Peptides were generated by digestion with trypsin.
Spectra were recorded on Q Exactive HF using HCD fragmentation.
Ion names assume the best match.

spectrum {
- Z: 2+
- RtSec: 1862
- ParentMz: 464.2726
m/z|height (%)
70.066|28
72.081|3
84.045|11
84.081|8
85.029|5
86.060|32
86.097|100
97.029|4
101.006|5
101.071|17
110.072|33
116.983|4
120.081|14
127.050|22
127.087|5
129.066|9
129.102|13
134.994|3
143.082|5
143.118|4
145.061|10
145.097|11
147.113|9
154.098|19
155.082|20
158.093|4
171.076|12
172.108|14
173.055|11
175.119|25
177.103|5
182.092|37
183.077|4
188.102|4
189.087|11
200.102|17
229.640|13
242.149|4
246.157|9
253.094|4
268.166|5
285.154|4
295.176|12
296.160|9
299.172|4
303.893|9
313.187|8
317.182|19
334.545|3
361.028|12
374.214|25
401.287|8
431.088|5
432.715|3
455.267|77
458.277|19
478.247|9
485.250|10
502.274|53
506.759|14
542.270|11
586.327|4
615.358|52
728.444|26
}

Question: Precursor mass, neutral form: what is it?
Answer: 926.531 Da [(m/z − 1.00728) × 2].

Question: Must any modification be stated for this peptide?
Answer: No, none to report.

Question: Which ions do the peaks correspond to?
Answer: imm Q-NH3 84.05 | imm L/I 86.10 | a1+ 101.07 | y1-NH3+ 158.09 | a2+ 172.11 | y1+ 175.12 | b2-H2O+ 182.09 | b2-NH3+ 183.08 | b2+ 200.10 | int. LQ 242.15 | y2+ 246.16 | b3-H2O+ 295.18 | b3-NH3+ 296.16 | b3+ 313.19 | y3+ 374.21 | p-H2O++ 455.27 | y4-NH3+ 485.25 | y4+ 502.27 | y5+ 615.36 | y6+ 728.44

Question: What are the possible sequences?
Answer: QAILQQAR
Confidence: 99%

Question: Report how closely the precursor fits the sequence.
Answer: Calculated m/z: 464.2722; error: +1.0 ppm.

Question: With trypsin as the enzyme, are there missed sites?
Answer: There are none.